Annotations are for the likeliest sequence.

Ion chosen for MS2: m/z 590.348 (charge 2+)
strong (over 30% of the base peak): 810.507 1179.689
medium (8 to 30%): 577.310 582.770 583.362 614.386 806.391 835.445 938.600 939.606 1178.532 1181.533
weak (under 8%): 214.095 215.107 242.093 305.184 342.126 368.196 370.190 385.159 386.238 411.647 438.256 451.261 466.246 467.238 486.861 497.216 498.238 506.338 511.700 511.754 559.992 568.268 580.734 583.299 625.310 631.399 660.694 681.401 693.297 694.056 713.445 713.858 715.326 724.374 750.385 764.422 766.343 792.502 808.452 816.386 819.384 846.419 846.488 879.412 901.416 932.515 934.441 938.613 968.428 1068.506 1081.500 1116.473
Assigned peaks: y4 (506.338), b5 (577.310), b8++ (451.261), parent (1179.689)
Peptide matches: {"YLGSRPVKLF": "30%"}

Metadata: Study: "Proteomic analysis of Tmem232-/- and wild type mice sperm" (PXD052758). Sample from Mus musculus. Sample details: material: sperm from caudal epididymis; time: 8 weeks old; multiplexed genotypes: Tmem232 knockout and wild type. Proteins were proteolysed with trypsin. Recorded on timsTOF Pro. Processing: isotope clusters collapsed and converted to charge 1; other peaks left as measured.